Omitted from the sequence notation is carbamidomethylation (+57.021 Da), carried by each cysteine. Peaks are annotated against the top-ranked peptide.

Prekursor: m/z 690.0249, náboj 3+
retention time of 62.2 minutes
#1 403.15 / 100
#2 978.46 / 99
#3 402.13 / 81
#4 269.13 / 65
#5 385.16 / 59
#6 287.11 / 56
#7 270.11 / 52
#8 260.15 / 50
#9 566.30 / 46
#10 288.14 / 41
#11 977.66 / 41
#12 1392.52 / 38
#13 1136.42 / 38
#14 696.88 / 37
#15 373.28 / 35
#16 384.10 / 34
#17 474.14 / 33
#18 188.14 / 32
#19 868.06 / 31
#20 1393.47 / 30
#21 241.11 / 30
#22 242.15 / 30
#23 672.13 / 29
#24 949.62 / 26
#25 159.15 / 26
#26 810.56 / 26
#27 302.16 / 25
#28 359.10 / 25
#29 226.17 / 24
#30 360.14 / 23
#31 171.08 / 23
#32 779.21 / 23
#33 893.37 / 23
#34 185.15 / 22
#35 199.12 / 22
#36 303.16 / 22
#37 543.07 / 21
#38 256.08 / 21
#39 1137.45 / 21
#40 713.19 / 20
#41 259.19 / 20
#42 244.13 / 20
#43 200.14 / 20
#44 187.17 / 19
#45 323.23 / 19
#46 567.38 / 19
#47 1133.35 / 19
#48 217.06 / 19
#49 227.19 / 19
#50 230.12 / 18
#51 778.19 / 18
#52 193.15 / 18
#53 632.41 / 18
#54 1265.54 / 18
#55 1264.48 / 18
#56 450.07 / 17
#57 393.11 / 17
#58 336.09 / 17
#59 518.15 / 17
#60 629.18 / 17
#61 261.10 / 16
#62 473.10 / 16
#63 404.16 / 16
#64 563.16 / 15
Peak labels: 171.08 b2 | 187.17 y3²⁺ | 260.15 y2 | 373.28 y3 | 563.16 b5 | 696.88 y12²⁺ | 778.19 y6 | 810.56 y14²⁺ | 868.06 y15²⁺ | 893.37 y7 | 949.62 y16²⁺ | 978.46 y17²⁺ | 1136.42 y9 | 1137.45 y9 M+1 | 1264.48 y10 | 1392.52 y12 | 1393.47 y12 M+1
Proposed peptides:
- IGYDNIGAKNEDEYLLLK - very high, 99%
PTMs: none
Formula: C93H146N22O31
Theoretical neutral mass: 2067.0524 Da
Explained intensity: 29%
Backbone bonds with an ion: 12 of 17
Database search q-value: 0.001
Source protein: V-type proton ATPase subunit a (PBANKA_1223800, A0A509ANL4)
Observed mass: 2067.053 Da
Order not shown by the fragments: G7-A8, N10-E11, E13-L15, L17-K18

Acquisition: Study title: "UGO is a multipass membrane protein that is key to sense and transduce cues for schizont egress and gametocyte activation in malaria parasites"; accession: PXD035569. Sampled organism(s): Plasmodium berghei ANKA. Proteins were cut into peptides with trypsin. Spectra were acquired on Orbitrap Fusion Lumos. Fragment tolerance: 0.5 m/z.